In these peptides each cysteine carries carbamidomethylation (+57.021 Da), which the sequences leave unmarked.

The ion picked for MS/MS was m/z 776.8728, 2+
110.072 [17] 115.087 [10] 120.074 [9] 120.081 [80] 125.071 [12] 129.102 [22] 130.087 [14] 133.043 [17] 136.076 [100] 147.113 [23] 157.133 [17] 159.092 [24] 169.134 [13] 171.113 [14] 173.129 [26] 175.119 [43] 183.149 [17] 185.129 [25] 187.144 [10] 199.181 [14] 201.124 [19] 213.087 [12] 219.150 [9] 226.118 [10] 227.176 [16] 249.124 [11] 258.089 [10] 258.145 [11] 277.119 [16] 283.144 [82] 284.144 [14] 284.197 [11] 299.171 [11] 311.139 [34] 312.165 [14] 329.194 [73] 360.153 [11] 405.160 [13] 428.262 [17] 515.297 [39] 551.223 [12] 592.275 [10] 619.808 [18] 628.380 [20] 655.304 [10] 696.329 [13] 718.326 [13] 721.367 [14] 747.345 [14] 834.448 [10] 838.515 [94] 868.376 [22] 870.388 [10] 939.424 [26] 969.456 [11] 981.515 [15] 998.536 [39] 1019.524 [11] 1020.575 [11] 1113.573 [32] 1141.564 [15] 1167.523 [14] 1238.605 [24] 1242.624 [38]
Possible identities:
1) YFEDCPLLSVPGR (90%)
PTMs: only the fixed ones
Chemical formula: C70H105N17O21S
Calculated mass: 1551.7392 Da
Mass error: -5.2 ppm
Matched intensity: 59%
Cleavages seen: 9 of 12
Precursor neutral mass: 1551.731 Da
Assignments:
120.081	imm(F)
133.043	imm(C(cam))
136.076	imm(Y)
173.129	int(LS-CO)
175.119	y1+
199.181	int(LL-CO)
201.124	int(LS)
227.176	int(LL)
249.124	int(FE-CO)
258.089	int(CP)
277.119	int(FE)
283.144	a2+
311.139	b2+
312.165	y3-NH3+
329.194	y3+
428.262	y4+
515.297	y5+
628.380	y6+
838.515	y8+
981.515	y9-NH3+
998.536	y9+
1113.573	y10+
1242.624	y11+

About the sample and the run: Digestion of the proteins employed trypsin. The fragments were produced by HCD.